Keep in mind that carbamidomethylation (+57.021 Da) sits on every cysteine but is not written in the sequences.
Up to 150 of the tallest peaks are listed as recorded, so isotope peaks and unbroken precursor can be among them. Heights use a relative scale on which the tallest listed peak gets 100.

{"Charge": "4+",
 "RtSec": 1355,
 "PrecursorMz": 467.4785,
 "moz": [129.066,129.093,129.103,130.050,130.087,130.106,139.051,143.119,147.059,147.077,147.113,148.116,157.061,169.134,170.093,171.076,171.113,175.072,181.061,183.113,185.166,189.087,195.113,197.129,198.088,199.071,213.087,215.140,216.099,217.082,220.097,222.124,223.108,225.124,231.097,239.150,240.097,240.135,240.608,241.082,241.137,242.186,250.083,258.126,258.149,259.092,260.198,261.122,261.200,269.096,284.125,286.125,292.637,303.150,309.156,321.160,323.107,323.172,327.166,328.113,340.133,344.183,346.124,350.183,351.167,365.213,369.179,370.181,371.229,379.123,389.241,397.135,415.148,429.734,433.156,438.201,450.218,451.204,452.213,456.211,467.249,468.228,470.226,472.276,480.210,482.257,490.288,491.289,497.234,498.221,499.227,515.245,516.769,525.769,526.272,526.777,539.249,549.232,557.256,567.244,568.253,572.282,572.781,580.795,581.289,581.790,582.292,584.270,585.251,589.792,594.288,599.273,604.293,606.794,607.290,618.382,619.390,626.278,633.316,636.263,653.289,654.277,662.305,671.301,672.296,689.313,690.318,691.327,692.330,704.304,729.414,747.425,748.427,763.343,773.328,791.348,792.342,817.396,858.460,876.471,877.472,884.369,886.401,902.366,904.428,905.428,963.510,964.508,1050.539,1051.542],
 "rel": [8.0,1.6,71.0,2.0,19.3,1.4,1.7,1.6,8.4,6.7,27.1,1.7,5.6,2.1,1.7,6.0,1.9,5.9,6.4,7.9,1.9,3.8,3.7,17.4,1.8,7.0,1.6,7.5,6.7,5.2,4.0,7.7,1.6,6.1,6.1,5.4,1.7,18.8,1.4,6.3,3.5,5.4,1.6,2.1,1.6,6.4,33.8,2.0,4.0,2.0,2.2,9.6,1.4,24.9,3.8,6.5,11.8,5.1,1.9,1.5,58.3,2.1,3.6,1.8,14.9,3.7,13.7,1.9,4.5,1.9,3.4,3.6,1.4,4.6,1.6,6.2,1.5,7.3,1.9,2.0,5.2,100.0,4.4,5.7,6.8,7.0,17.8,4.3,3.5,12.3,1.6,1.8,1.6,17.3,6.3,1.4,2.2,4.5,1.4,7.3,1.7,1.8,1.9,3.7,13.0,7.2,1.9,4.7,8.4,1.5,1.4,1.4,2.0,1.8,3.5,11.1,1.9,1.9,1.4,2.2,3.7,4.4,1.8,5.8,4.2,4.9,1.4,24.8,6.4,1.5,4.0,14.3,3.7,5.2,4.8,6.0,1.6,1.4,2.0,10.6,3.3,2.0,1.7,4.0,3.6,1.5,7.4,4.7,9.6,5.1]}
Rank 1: QKEESSQSSEEKTELK - 0.99
Molecular formula: C75H127N21O34 | Theoretical neutral mass: 1865.8854 Da | Explained intensity: 45% | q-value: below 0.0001 | From protein: Ankyrin-2 (Ank2, Q8C8R3) | Position in protein: 1681-1696 | Taxon: Mus musculus | Observed mass: 1865.885 Da
Annotation:
ion	m/z
y1-H2O	129.103
y1-NH3	130.087
y1-H2O isotope	130.106
y1	147.113
y1 isotope	148.116
b2-H2O	239.150
b2-NH3	240.135
b2-NH3 isotope	241.137
y2-H2O	242.186
b4++	258.126
y2	260.198
y2 isotope	261.200
b5-H2O++	292.637
internal EES-H2O	328.113
internal TEL	344.183
internal EES	346.124
y6-H2O++	365.213
b3-NH3	369.179
b3-NH3 isotope	370.181
y3-H2O	371.229
y3	389.241
y7-H2O++	429.734
internal EESS	433.156
y4-H2O	472.276
y8++	482.257
y4	490.288
y4 isotope	491.289
b4-H2O	497.234
b4-NH3	498.221
b4-NH3 isotope	499.227
b4	515.245
y9-H2O++	516.769
y9++	525.769
y9++ isotope	526.272
y9++ 2nd isotope	526.777
y10-H2O++	580.795
y10-NH3++	581.289
y10-NH3++ isotope	581.790
y10-NH3++ 2nd isotope	582.292
b5-H2O	584.270
b5-NH3	585.251
y10++	589.792
y5	618.382
y5 isotope	619.390
y11++	633.316
b6-H2O	671.301
b6-NH3	672.296
b6	689.313
b6 isotope	690.318
y6-H2O	729.414
y6	747.425
y6 isotope	748.427
y7-H2O	858.460
y7	876.471
y7 isotope	877.472
b8-H2O	886.401
y8	963.510
y8 isotope	964.508
y9	1050.539
y9 isotope	1051.542

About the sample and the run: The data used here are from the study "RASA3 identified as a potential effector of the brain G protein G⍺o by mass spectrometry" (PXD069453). Sample organism: Mus musculus. Experimental condition: material: whole brain lysate immunoprecipitate; treatment: anti-Gαo IP, GDP; dose: 100 µM nucleotide; extract: gel plug in-gel tryptic digest. The digesting enzyme was trypsin. Fragmentation was carried out by HCD, with Q Exactive Plus as the instrument.